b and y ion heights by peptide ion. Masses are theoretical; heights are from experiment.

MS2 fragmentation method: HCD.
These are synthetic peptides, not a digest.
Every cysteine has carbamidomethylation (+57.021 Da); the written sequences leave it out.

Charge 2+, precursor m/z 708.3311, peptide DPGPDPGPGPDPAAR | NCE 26
213.087	101 "b2"
270.108	191 "b3"
367.161	152 "b4"
414.246	940 "y4"
467.741	382 "y10++"
482.188	603 "b5"
573.781	309 "y12++"
602.291	619 "y13++"
636.262	209 "b7"
650.818	129 "y14++"
780.400	248 "y8"
934.474	999 "y10"
1002.416	401 "b11"

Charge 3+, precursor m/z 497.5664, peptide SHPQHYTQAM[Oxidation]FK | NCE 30
147.113	43 "y1"
225.098	999 "b2"
294.138	70 "b5++"
294.181	65 "y2"
322.151	6 "b3"
371.184	5 "y6++"
375.670	32 "b6++"
426.193	23 "b7++"
441.217	48 "y3"
450.210	36 "b4"
452.715	8 "y7++"
490.223	24 "b8++"
512.254	105 "y4"
521.245	204 "y8++"
525.741	45 "b9++"
585.274	22 "y9++"
587.268	131 "b5"
599.259	10 "b10++"
633.800	511 "y10++"
640.312	71 "y5"
741.360	186 "y6"
904.423	146 "y7"
1041.482	130 "y8"

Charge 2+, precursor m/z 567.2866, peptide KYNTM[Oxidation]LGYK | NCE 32
147.113	735 "y1"
292.166	254 "b2"
310.176	342 "y2"
327.649	60 "b5++"
367.198	499 "y3"
406.208	67 "b3"
412.702	28 "b7++"
480.282	350 "y4"
503.239	24 "y8++"
507.256	37 "b4"
627.317	137 "y5"
654.292	123 "b5"
728.365	289 "y6"
767.376	67 "b6"
824.397	218 "b7"
842.408	950 "y7"
987.460	166 "b8"
1005.471	999 "y8"

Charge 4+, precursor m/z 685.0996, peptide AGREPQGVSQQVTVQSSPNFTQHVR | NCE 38
129.066	315 "b2"
175.119	999 "y1"
274.187	223 "y2"
285.167	126 "b3"
398.209	212 "b8++"
411.246	254 "y3"
414.210	379 "b4"
499.762	240 "y8++"
511.262	198 "b5"
539.305	319 "y4"
639.321	310 "b6"
640.353	390 "y5"
696.342	703 "b7"
787.421	263 "y6"
795.411	556 "b8"
882.443	293 "b9"
901.464	271 "y7"
998.517	763 "y8"
1010.501	157 "b10"
1085.549	220 "y9"
1172.581	420 "y10"

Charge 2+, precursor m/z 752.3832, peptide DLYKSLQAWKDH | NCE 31
156.077	999 "y1"
229.118	430 "b2"
271.104	728 "y2"
392.182	165 "b3"
399.199	399 "y3"
492.749	17 "y8++"
520.277	62 "b4"
556.796	365 "y9++"
585.278	257 "y4"
607.309	161 "b5"
617.335	17 "b10++"
638.328	405 "y10++"
656.315	296 "y5"
674.848	118 "b11++"
694.870	122 "y11++"
720.393	78 "b6"
784.374	132 "y6"
848.451	66 "b7"
897.458	209 "y7"
919.488	75 "b8"
984.490	674 "y8"
1105.568	71 "b9"
1112.585	208 "y9"
1233.663	58 "b10"
1275.648	48 "y10"
1348.690	123 "b11"

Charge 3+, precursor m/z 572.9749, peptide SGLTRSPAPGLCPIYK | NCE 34
145.061	59 "b2"
147.113	138 "y1"
258.145	67 "b3"
301.666	34 "b6++"
310.176	283 "y2"
350.193	62 "b7++"
385.711	43 "b8++"
423.260	20 "y3"
434.238	24 "b9++"
462.749	22 "b10++"
474.255	802 "y8++"
515.294	120 "b5"
520.313	463 "y4"
602.326	215 "b6"
679.866	30 "y12++"
680.344	212 "y5"
699.378	29 "b7"
730.390	198 "y13++"
770.416	999 "b8"
786.932	74 "y14++"
793.428	116 "y6"
815.443	61 "y15++"
850.449	499 "y7"
924.490	104 "b10"
947.502	555 "y8"
1018.539	26 "y9"
1037.574	18 "b11"

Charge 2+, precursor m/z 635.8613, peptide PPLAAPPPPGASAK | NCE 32
147.113	216 "y1"
195.113	80 "b2"
218.150	73 "y2"
305.182	86 "y3"
308.197	115 "b3"
379.234	306 "b4"
411.229	77 "y9++"
433.241	32 "y5"
450.271	547 "b5"
530.293	77 "y6"
547.324	73 "b6"
587.335	64 "y13++"
627.346	261 "y7"
644.377	34 "b7"
724.399	269 "y8"
821.452	999 "y9"
892.489	145 "y10"
963.526	93 "y11"
1076.610	57 "y12"
1124.610	37 "b13"
1173.663	32 "y13"

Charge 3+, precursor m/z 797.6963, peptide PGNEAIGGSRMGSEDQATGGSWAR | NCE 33
155.081	326 "b2"
175.119	296 "y1"
269.124	379 "b3"
398.167	320 "b4"
432.235	160 "y3"
469.204	221 "b5"
633.310	320 "y6"
734.358	311 "y7"
793.847	118 "b16++"
805.395	286 "y8"
876.890	167 "y17++"
905.400	999 "y18++"
933.454	441 "y9"
961.942	684 "y19++"
997.461	633 "y20++"
1061.982	321 "y21++"
1119.004	107 "y22++"
1147.514	576 "y23++"